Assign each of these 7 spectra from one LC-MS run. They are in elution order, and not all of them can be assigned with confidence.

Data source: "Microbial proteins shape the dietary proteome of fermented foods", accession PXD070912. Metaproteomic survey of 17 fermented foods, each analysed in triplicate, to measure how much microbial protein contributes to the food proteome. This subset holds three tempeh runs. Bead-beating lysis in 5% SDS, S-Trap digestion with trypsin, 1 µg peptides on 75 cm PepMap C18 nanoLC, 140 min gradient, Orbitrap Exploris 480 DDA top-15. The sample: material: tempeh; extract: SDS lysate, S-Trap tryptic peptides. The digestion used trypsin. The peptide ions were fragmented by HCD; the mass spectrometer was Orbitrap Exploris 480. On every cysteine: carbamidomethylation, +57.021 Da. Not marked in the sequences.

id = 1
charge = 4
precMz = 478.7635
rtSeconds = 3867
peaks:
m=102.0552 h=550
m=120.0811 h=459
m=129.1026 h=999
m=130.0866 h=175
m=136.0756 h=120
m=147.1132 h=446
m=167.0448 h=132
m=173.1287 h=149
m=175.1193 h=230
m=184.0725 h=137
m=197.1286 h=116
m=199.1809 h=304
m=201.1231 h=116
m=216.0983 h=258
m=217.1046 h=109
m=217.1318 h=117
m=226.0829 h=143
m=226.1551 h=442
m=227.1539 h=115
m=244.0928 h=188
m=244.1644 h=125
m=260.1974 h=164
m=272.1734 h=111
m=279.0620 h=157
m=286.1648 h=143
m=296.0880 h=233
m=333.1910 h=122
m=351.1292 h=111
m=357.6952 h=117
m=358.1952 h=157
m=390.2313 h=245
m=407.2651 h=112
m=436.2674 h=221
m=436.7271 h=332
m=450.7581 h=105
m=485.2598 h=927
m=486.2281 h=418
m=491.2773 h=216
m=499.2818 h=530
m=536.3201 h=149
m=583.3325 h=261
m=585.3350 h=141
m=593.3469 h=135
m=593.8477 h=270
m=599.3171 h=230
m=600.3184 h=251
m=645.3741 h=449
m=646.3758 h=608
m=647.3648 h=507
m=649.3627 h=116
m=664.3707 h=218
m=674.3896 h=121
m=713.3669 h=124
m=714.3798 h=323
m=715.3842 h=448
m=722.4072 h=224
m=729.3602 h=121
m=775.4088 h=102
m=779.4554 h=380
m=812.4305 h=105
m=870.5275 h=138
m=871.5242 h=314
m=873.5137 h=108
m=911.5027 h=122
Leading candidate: VRN(deam)DLENSLPKPYLPR
Confidence in the match: 75%
Peak assignments: 102.06 [immonium E], 120.08 [b2-NH3(2+)], 136.08 [immonium Y], 175.12 [y1], 272.17 [y2], 486.23 [b4], 599.32 [b5], 645.37 [y5], 812.43 [b14-NH3(2+)], 870.53 [y7]

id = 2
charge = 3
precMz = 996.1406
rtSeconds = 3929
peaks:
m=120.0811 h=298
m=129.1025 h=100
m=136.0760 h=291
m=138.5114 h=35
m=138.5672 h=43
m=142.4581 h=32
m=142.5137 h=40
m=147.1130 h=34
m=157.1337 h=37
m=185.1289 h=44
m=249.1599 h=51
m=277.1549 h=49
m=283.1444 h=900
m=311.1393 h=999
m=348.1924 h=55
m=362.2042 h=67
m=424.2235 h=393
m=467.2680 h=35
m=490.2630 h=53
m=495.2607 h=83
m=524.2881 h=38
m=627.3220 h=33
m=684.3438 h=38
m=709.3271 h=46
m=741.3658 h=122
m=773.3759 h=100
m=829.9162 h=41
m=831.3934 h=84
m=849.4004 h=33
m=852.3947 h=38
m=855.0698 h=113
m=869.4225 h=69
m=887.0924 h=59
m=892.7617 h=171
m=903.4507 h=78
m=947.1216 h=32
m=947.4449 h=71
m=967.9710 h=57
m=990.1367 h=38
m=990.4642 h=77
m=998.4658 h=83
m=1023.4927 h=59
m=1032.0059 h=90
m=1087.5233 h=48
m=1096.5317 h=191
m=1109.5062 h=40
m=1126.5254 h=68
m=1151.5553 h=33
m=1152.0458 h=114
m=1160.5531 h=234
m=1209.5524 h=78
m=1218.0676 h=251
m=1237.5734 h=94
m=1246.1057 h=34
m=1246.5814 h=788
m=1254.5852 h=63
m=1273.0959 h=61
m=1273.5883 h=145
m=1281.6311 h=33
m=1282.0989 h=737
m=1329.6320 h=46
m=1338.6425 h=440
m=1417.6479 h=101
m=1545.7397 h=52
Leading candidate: FYLAGN(deam)QEQEFLKYQQEQGGHQSQK
Confidence in the match: 95%
Mods: deamidation on N6 | Formula: C132H192N36O44
Peak assignments: 120.08 [immonium F], 129.10 [y1-H2O], 136.08 [immonium Y], 147.11 [y1], 157.13 [int LA-CO], 185.13 [int LA], 249.16 [int YL-CO], 277.15 [int YL], 283.14 [a2], 311.14 [b2], 348.19 [int YLA], 362.20 [y3], 424.22 [b3], 467.27 [a4], 490.26 [y4], 495.26 [b4], 627.32 [y5], 684.34 [y6], 709.33 [y12(2+)], 741.37 [y7], 773.38 [y13(2+)], 829.92 [y14(2+)], 852.39 [y8-NH3], 855.07 [y22(3+)], 869.42 [y8], 892.76 [y23(3+)], 903.45 [y15(2+)], 947.12 [y24(3+)], 967.97 [y16(2+)], 990.14 [parent-H2O(3+)], 990.46 [parent-NH3(3+)], 998.47 [y9], 1023.49 [y17-NH3(2+)], 1032.01 [y17(2+)], 1087.52 [y18-H2O(2+)], 1096.53 [y18(2+)], 1109.51 [y10-NH3], 1126.53 [y10], 1151.56 [y19-H2O(2+)], 1152.05 [b19(2+)], 1160.55 [y19(2+)], 1209.55 [y20-NH3(2+)], 1218.07 [y20(2+)], 1246.58 [y21(2+)], 1254.59 [y11], 1273.10 [y22-H2O(2+)], 1273.59 [y22-NH3(2+)], 1282.10 [y22(2+)], 1329.63 [y23-H2O(2+)], 1338.64 [y23(2+)], 1417.65 [y12], 1545.74 [y13]

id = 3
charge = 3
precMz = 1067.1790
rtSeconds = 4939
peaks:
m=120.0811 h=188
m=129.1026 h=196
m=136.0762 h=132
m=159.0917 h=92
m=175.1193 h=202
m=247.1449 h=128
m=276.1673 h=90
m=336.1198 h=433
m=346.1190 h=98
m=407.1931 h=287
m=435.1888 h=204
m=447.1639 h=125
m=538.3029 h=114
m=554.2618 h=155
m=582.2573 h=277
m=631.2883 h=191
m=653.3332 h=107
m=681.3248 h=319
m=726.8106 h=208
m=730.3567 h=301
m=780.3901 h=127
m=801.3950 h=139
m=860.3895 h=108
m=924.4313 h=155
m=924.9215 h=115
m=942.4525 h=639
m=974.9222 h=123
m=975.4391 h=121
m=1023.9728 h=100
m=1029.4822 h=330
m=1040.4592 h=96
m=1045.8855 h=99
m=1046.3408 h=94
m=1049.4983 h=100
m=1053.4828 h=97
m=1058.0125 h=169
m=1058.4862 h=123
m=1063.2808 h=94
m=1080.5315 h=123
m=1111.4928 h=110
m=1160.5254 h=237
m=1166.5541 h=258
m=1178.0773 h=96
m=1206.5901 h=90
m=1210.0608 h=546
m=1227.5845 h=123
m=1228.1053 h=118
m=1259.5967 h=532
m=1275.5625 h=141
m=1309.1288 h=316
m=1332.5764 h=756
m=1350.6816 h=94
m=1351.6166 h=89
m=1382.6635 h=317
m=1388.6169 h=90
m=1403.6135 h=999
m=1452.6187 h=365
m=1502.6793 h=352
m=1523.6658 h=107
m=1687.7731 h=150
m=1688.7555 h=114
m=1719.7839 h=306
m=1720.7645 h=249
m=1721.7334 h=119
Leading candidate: YGDVFVVSGDLAQKPVAPEDAAMM(ox)QSAETR isolated at M+1
Confidence in the match: 60%
Other possibilities: YGDVFVVSGDLAQKPVAPEDAAM(ox)MQSAETR isolated at M+1 (confidence 40%)
Peak assignments (best match): 120.08 [immonium F], 136.08 [immonium Y], 175.12 [y1], 247.14 [int VF], 276.17 [y2], 336.12 [b3], 407.19 [a4], 435.19 [b4], 554.26 [a5], 582.26 [b5], 653.33 [a6], 681.32 [b6], 726.81 [y13(2+)], 780.39 [b7], 860.39 [y16(2+)], 924.43 [b9], 1023.97 [y19(2+)], 1040.46 [y9], 1080.53 [y20(2+)], 1111.49 [y10], 1166.55 [y22(2+)], 1210.06 [y23(2+)], 1259.60 [y24(2+)], 1309.13 [y25(2+)], 1382.66 [y26(2+)], 1388.62 [y13-CH4SO], 1452.62 [y13], 1523.67 [y14], 1719.78 [y16]

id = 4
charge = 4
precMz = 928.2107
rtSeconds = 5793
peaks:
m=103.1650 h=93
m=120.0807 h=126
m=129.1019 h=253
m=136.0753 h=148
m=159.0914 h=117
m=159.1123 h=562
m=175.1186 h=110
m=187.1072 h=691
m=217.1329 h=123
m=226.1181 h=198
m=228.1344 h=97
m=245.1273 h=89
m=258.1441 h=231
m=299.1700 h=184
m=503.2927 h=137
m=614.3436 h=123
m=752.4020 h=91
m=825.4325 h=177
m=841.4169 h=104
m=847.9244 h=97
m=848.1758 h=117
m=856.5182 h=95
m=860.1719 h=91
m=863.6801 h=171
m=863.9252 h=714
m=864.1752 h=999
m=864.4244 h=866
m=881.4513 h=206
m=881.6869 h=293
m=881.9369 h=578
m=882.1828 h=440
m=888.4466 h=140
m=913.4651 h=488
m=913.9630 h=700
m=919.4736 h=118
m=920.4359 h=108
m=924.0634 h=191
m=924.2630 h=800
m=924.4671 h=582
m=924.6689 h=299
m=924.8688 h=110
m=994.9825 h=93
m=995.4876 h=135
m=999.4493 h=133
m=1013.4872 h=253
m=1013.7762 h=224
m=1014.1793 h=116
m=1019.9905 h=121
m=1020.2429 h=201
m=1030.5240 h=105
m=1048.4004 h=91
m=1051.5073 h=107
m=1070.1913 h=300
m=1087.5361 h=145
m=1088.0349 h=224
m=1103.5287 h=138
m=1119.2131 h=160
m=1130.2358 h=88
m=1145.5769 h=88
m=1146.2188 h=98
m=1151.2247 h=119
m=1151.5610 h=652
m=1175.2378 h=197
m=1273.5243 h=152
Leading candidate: SVAPFGLCFNSN(deam)KINAYPSVDLVM(ox)DKPNGPVWR
Confidence in the match: 25%
Other possibilities: SVAPFGLCFN(deam)SNKINAYPSVDLVM(ox)DKPNGPVWR (confidence 25%); SVAPFGLCFNSNKIN(deam)AYPSVDLVM(ox)DKPNGPVWR (confidence 15%); SVAPFGLCFNSNKINAYPSVDLVM(ox)DKPNGPVWR isolated at M+1 (confidence 15%)
Peak assignments (best match): 120.08 [immonium F], 136.08 [immonium Y], 159.09 [immonium W], 159.11 [a2], 175.12 [y1], 187.11 [b2], 258.14 [b3], 299.17 [int INA], 614.34 [y5], 825.43 [y7], 863.93 [y30(4+)], 864.18 [y30(4+) iso1], 864.42 [y30(4+) iso2], 881.69 [y31(4+)], 881.94 [y31(4+) iso1], 882.18 [y31(4+) iso2], 913.47 [y16(2+)], 913.96 [y16(2+) iso1], 1013.49 [y26(3+)], 1030.52 [y18(2+)], 1070.19 [y28(3+)], 1087.54 [y19(2+)], 1088.03 [y19(2+) iso1], 1119.21 [y29(3+)], 1151.56 [y30(3+)], 1175.24 [y31(3+)]

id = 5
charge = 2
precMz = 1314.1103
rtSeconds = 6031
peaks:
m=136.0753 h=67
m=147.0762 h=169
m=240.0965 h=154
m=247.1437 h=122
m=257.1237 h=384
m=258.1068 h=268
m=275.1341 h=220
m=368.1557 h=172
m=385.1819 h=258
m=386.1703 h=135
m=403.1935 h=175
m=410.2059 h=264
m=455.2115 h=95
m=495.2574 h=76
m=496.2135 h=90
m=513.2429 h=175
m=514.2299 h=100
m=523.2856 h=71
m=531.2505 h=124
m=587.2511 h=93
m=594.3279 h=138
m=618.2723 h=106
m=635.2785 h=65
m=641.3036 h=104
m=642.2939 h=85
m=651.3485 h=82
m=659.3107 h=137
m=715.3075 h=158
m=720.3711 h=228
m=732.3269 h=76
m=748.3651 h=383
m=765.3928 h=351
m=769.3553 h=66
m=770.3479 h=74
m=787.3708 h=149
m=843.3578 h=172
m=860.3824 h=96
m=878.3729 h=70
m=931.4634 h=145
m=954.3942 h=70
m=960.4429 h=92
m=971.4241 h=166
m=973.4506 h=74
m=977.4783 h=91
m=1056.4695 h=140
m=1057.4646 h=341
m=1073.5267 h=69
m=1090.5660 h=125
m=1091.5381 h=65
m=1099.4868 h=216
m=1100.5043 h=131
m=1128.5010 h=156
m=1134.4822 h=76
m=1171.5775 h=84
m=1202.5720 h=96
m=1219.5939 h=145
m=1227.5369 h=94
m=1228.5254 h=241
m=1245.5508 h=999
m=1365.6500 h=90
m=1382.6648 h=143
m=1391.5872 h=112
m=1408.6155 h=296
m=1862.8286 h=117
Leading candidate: VFYLAGNPDIEYPETMQQQQQQ
Confidence in the match: 99%
Mods: none | Formula: C116H171N29O39S
Peak assignments: 136.08 [immonium Y], 147.08 [y1], 247.14 [b2], 257.12 [y2-H2O], 258.11 [y2-NH3], 275.13 [y2], 385.18 [y3-H2O], 386.17 [y3-NH3], 403.19 [y3], 410.21 [b3], 455.21 [int PDIE], 495.26 [int FYLA], 513.24 [y4-H2O], 514.23 [y4-NH3], 523.29 [b4], 531.25 [y4], 587.25 [int PETMQ], 594.33 [b5], 618.27 [int PDIEY], 651.35 [b6], 659.31 [y5], 715.31 [int PETMQQ], 748.37 [b7-NH3], 765.39 [b7], 770.35 [y6-NH3], 787.37 [y6], 960.44 [b9-NH3], 977.48 [b9], 1073.53 [b10-NH3], 1090.57 [b10], 1202.57 [b11-NH3], 1219.59 [b11], 1227.54 [y10-H2O], 1228.53 [y10-NH3], 1245.55 [y10], 1365.65 [b12-NH3], 1382.66 [b12], 1391.59 [y11-NH3], 1408.62 [y11], 1862.83 [y15]

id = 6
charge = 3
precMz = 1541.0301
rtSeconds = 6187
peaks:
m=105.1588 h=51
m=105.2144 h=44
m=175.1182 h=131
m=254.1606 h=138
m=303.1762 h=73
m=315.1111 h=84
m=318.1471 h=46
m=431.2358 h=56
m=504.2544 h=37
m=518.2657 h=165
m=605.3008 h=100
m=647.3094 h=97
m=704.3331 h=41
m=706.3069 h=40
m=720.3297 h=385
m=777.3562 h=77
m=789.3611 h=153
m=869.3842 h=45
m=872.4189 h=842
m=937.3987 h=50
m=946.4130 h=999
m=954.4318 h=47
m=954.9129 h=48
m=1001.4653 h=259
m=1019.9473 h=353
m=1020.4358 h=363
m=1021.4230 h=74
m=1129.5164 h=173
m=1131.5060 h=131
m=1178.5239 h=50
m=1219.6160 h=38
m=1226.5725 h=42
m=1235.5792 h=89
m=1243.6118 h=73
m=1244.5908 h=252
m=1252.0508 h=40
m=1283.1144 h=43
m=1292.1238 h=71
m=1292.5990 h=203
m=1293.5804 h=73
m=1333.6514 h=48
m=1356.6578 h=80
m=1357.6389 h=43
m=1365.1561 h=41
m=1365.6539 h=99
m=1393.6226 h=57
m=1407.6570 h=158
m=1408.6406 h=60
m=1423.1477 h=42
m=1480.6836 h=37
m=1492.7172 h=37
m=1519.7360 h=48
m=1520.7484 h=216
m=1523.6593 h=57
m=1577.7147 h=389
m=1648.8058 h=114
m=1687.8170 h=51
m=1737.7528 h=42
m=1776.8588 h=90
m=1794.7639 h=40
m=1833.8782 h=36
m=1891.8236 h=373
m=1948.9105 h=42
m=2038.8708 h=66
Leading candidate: RPSYTN(deam)GPQEIYIQQGN(deam)GIFGM(ox)IFPGCPSTYQEPQESQQR
Confidence in the match: 99%
Mods: deamidation on N6, deamidation on N17 and oxidation on M22 | Formula: C201H298N54O68S2
Peak assignments: 175.12 [y1], 254.16 [b2], 303.18 [y2], 315.11 [int PGC], 318.15 [int GM(ox)I], 431.24 [y3], 504.25 [b4], 518.27 [y4], 605.30 [b5], 647.31 [y5], 704.33 [b12(2+)], 706.31 [int PSTYQE], 720.33 [b6], 777.36 [b7], 789.36 [y13(2+)], 869.38 [y14(2+)], 872.42 [y7], 937.40 [y16-H2O(2+)], 946.41 [y16(2+)], 1001.47 [y8], 1019.95 [y17(2+)], 1129.52 [y9], 1131.51 [b10], 1178.52 [y20(2+)], 1226.57 [b11-H2O], 1235.58 [b22(2+)], 1244.59 [b11], 1252.05 [y21(2+)], 1283.11 [b23-H2O(2+)], 1292.12 [b23(2+)], 1292.60 [y10], 1356.66 [b24-H2O(2+)], 1365.65 [b24(2+)], 1393.62 [y11], 1407.66 [b12], 1423.15 [y25(2+)], 1480.68 [y12], 1520.75 [b13], 1577.71 [y13], 1648.81 [b14], 1737.75 [y14], 1776.86 [b15], 1794.76 [y15], 1833.88 [b16], 1891.82 [y16], 1948.91 [b17], 2038.87 [y17]

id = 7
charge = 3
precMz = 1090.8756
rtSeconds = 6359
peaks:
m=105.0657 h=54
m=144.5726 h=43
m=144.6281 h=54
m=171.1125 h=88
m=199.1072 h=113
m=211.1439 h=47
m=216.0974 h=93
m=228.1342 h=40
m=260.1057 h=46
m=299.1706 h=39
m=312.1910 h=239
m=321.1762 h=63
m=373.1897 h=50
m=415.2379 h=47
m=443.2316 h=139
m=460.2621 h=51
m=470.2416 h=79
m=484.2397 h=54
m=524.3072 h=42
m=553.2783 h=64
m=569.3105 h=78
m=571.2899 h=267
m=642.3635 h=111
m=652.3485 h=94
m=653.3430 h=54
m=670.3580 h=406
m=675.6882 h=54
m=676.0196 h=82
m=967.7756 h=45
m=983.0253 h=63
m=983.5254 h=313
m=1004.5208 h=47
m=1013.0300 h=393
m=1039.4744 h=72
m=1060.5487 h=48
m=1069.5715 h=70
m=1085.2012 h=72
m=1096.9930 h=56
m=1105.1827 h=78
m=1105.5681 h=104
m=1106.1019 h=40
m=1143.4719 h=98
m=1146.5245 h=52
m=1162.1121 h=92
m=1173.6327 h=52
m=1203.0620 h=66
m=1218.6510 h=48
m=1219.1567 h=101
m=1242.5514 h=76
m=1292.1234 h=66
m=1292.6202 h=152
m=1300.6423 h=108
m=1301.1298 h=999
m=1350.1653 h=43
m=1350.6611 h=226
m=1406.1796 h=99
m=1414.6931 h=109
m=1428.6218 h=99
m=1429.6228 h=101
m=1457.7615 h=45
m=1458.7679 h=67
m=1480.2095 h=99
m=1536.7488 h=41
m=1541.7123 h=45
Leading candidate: TPLMQVPVLVDLN(deam)GNHLWVNCEQQYSSK
Confidence in the match: 80%
Other possibilities: TPLMQVPVLVDLNGN(deam)HLWVNCEQQYSSK (confidence 15%)
Peak assignments (best match): 171.11 [a2], 199.11 [b2], 211.14 [int PL], 228.13 [int QV], 260.11 [int MQ], 312.19 [b3], 321.18 [y3], 373.19 [int LMQ], 415.24 [a4], 443.23 [b4], 470.24 [int PLMQ], 484.24 [y4], 524.31 [int PVLVD], 553.28 [b5-H2O], 569.31 [int PLMQV], 571.29 [b5], 642.36 [a6], 652.35 [b6-H2O], 670.36 [b6], 1039.47 [y17(2+)], 1085.20 [parent-NH3(3+)], 1096.99 [y18(2+)], 1143.47 [y9], 1146.52 [y19(2+)], 1203.06 [y20(2+)], 1242.55 [y10], 1292.12 [y22-H2O(2+)], 1292.62 [y22-NH3(2+)], 1301.13 [y22(2+)], 1350.66 [y23(2+)], 1406.18 [y24-NH3(2+)], 1414.69 [y24(2+)], 1428.62 [y11], 1429.62 [y11 iso1], 1480.21 [y25(2+)], 1536.75 [y26(2+)], 1541.71 [y12]